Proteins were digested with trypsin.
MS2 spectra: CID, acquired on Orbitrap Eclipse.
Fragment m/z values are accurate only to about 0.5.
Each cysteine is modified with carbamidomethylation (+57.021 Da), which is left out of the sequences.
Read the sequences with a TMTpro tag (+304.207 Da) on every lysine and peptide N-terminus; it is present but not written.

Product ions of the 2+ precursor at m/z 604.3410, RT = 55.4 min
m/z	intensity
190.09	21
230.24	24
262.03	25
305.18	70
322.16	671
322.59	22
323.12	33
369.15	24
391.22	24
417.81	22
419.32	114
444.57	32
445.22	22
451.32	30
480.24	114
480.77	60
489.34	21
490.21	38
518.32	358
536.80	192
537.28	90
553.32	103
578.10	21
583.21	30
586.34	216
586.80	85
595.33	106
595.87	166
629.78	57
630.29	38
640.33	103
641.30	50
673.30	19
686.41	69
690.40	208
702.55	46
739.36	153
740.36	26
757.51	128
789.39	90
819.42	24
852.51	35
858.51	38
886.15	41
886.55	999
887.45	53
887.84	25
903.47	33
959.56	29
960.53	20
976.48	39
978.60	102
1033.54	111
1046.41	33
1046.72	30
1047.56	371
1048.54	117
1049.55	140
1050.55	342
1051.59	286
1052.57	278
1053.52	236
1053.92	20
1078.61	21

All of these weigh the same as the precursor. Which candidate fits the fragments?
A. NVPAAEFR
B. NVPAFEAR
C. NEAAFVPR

It is A, NVPAAEFR.

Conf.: 0.99
Explained peaks: 886.55 b6+, 322.16 y2+, 518.32 b2+, 690.40 y6+, 739.36 b5-H2O+, 757.51 b5+, 419.32 b1+, 1033.54 b7+, 595.33 parent-H2O++, 789.39 y7+, 305.18 y2-NH3+, 686.41 b4+, 887.45 b6+ iso1, 858.51 a6+, 451.32 y3+, 391.22 a1+, 673.30 y6-NH3+